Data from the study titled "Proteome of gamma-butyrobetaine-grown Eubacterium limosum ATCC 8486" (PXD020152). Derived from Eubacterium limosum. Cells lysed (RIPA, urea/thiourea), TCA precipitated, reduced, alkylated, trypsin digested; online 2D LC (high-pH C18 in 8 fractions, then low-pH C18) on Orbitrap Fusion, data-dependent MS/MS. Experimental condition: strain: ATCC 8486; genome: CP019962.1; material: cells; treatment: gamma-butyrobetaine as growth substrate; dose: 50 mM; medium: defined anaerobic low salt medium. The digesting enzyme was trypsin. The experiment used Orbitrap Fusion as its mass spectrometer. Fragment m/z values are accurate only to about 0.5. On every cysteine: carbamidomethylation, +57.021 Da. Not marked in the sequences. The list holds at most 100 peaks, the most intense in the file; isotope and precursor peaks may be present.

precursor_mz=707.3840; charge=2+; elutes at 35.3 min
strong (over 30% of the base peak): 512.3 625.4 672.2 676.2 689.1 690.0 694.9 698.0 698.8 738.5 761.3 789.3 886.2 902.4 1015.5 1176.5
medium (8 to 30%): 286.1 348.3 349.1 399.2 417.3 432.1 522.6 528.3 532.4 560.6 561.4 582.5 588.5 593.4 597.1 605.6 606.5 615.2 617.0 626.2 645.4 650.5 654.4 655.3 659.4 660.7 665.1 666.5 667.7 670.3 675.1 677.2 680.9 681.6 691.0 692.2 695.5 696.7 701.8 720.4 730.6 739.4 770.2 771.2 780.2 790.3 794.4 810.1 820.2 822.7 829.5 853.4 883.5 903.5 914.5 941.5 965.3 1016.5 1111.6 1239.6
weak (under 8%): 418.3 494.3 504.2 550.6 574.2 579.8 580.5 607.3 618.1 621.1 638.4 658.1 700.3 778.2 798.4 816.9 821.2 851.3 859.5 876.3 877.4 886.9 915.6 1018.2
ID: DLGLLIIDEEQR (confidence 0.99)
Matched intensity: 41% | Bonds covered: 10 of 11 | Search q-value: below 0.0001 | Protein: Transcription-repair-coupling factor (mfd, A0ABT5UUY4) | Observed mass: 1412.753 Da
Fragment assignments: 676.2 (y5); 902.4 (y7); 789.3 (y6); 698.0 (p-H2O^2+); 625.4 (b6); 1015.5 (y8); 512.3 (b5); 738.5 (b7); 399.2 (b4); 903.5 (y7 isotope); 677.2 (y5 isotope); 790.3 (y6 isotope); 561.4 (y4); 626.2 (b6 isotope); 286.1 (b3); 1016.5 (y8 isotope); 739.4 (b7 isotope); 432.1 (y3); 1239.6 (b11); 593.4 (y10^2+); 720.4 (b7-H2O); 1111.6 (b10); 494.3 (b5-H2O)